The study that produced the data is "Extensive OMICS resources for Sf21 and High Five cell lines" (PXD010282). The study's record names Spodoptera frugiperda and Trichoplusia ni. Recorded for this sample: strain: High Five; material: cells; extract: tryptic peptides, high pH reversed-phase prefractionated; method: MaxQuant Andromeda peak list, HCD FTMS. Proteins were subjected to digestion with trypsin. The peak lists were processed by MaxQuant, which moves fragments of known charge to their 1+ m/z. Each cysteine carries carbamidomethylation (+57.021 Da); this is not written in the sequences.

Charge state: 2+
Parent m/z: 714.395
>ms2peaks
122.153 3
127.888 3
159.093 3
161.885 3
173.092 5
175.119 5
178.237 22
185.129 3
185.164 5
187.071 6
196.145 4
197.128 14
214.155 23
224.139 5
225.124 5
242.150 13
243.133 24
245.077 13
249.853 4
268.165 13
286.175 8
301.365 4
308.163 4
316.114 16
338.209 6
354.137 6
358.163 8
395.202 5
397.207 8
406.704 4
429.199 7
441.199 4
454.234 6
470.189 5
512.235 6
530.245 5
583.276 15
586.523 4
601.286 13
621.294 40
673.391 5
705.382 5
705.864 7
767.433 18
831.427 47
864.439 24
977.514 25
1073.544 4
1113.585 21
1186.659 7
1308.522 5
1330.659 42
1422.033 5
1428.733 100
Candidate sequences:
  QLLELPLPETM[+15.9949]K: 90%
Theoretical neutral mass: 1426.7742 Da | Backbone bonds with an ion: 5 of 11 | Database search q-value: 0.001 | From protein: Protein RRNAD1 isoform X1 (LOC113501765, A0A7E5WDN8) | Taxon: Trichoplusia ni | Stretches of unproven order: Q1-L2, E4-L5, P6-L7, P8-E9, T10-K12
Peak identities:
214.155,a(2)
224.139,b(2)-H2O
225.124,b(2)-NH3
242.150,b(2)
338.209,b(3)-NH3
395.202,y(3)
621.294,y(5)
705.382,p-H2O^2
767.433,y(7)-CH4SO
831.427,y(7)
1073.544,y(9)
1186.659,y(10)